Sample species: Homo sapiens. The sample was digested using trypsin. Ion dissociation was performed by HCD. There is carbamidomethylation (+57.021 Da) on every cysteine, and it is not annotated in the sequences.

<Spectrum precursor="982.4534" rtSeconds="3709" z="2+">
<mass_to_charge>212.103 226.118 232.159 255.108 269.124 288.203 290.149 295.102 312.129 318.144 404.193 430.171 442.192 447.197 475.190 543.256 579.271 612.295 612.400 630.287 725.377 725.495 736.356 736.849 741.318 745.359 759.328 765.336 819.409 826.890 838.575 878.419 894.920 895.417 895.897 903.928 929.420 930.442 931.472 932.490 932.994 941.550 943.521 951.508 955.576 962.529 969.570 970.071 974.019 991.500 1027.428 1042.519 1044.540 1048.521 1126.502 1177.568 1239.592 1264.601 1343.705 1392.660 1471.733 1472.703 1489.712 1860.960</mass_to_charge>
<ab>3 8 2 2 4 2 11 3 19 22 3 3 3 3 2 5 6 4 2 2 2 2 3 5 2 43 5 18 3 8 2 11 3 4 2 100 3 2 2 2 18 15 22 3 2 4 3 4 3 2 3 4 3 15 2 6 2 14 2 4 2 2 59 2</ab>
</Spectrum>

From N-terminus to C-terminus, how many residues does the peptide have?
17 amino acid residues.

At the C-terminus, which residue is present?
It is arginine (R).

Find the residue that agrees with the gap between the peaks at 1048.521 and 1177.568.
The gap amounts to 129.047; the matching residue is glutamate (E) at residue mass 129.043.

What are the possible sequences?
(+43.01)-NPGYPQSEGLLGECMIR
How sure: 99%

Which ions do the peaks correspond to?
* 288.203 = y2
* 579.271 = y4
* 765.336 = y6
* 878.419 = y7
* 991.500 = y8
* 1048.521 = y9
* 1177.568 = y10
* 1264.601 = y11
* 1392.660 = y12
* 1489.712 = y13
* 745.359 = y13++
* 826.890 = y14++
* 903.928 = y16++
* 255.108 = b2
* 312.129 = b3
* 475.190 = b4
* 736.356 = y13-H2O++
* 736.849 = y13-NH3++
* 894.920 = y16-H2O++
* 895.417 = y16-NH3++
* 295.102 = b3-NH3
* 447.197 = a4
* 226.118 = PQ internal
* 318.144 = PGY internal
* 442.192 = PQSE internal
* 543.256 = PGYPQ internal
* 612.295 = PQSEGL internal
* 630.287 = PGYPQS internal

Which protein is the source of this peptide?
Endophilin-A2 (SH3GL1, Q99961), residues 83 to 99.

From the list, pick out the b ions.
b2, b3 and b4.

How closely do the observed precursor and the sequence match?
theoretical_mz=982.4537; error=-0.3 ppm.

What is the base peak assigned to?
Ion: y16++. m/z: 903.928. Corresponds to the last 16 residues (PGYPQSEGLLGECMIR), charge 2+.